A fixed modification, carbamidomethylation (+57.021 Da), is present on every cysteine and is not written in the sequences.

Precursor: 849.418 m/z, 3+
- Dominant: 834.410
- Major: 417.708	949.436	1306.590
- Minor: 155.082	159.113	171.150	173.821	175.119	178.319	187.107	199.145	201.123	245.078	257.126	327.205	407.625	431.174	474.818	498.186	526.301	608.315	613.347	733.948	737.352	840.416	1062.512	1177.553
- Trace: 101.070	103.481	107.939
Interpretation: VVQQASSTGPVSVEDIDPEGNYVR
Probability: 90%
Calculated mass: 2545.2296 Da; Matched intensity: 84%; Bond coverage: 11 of 23; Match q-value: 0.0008; Neutral mass: 2545.232 Da; Residues whose order the peaks leave open: Q4-A5, S6-V13, G20-V23
Assignments: y1 at 175.119, y5 at 608.315, y6 at 737.352, y7 at 834.410, y7^2 at 417.708, y8 at 949.436, y9 at 1062.512, y10 at 1177.553, y11 at 1306.590, b2 at 199.145, b3 at 327.205, b5 at 526.301, b9-18 at 840.416, a2 at 171.150, int(GP) at 155.082, int(VS-28) at 159.113, int(VS) at 187.107, int(ED) at 245.078, int(QQ) at 257.126, int(SVED) at 431.174, Q immonium at 101.070

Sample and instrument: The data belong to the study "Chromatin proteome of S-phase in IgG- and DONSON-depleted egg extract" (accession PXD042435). The analysed material came from Xenopus laevis. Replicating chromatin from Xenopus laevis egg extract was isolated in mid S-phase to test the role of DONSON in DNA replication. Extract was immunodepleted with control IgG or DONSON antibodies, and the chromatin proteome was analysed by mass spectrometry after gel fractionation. The sample: material: egg extract replicating chromatin; fraction: band 08. Cleaved with trypsin. The mass spectrometer used for acquisition was Orbitrap Fusion Lumos.